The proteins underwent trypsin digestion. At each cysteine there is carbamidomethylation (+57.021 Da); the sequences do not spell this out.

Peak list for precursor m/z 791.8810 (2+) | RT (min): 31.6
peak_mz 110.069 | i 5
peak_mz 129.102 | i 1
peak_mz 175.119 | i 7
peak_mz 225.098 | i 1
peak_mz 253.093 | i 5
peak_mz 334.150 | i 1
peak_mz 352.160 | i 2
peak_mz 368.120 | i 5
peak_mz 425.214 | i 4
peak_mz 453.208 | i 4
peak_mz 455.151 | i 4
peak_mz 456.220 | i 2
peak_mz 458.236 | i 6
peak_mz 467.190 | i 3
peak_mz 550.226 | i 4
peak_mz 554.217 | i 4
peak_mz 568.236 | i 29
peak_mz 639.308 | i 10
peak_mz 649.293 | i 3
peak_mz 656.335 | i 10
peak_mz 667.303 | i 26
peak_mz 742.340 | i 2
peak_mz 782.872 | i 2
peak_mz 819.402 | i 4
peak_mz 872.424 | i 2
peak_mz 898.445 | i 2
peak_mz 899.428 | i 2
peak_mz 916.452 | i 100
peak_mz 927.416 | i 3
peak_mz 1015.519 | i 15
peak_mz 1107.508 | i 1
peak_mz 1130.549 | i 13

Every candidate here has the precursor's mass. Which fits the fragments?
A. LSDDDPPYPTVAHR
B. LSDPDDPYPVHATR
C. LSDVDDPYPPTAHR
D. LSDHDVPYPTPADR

Answer: D
Matches among the b and y ions: 1 for A, 1 for B, 2 for C and 11 for D.

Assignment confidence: high
Peak identities:
110.069: immonium H
175.119: y1
225.098: internal DH-CO
253.093: internal DH
352.160: internal HDV
368.120: internal DHD
425.214: a4
453.208: b4
455.151: internal SDHD
458.236: y4
467.190: internal DHDV
550.226: b5-H2O
568.236: b5
639.308: y6-NH3
649.293: b6-H2O
656.335: y6
667.303: b6
782.872: precursor-H2O++
819.402: y7
898.445: y8-H2O
899.428: y8-NH3
916.452: y8
927.416: b8
1015.519: y9
1107.508: b10-H2O
1130.549: y10